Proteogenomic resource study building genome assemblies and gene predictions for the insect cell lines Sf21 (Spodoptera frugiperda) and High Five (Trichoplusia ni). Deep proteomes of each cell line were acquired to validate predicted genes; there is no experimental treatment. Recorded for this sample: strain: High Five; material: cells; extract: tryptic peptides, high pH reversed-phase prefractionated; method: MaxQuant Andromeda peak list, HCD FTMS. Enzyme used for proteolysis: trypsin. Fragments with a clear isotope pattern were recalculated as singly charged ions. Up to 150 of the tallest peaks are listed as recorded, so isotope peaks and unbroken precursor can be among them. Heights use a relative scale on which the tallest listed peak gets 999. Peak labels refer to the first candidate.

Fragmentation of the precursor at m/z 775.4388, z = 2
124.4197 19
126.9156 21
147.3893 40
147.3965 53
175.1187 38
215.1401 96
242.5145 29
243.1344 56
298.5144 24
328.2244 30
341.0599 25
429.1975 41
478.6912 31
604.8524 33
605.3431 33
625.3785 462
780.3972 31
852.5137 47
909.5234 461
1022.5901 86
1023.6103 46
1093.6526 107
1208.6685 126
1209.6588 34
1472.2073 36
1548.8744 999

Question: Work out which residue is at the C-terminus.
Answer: Arginine, R.

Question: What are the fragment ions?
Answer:
  175.1187 y(1)+
  625.3785 y(5)+
  852.5137 y(7)+
  909.5234 y(8)+
  1022.5901 y(9)+
  1093.6526 y(10)+
  1208.6685 y(11)+
  604.8524 y(11)++
  243.1344 b(2)+
  215.1401 a(2)+

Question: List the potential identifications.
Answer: ELVDALGNLPPQKR
Estimated confidence: 0.99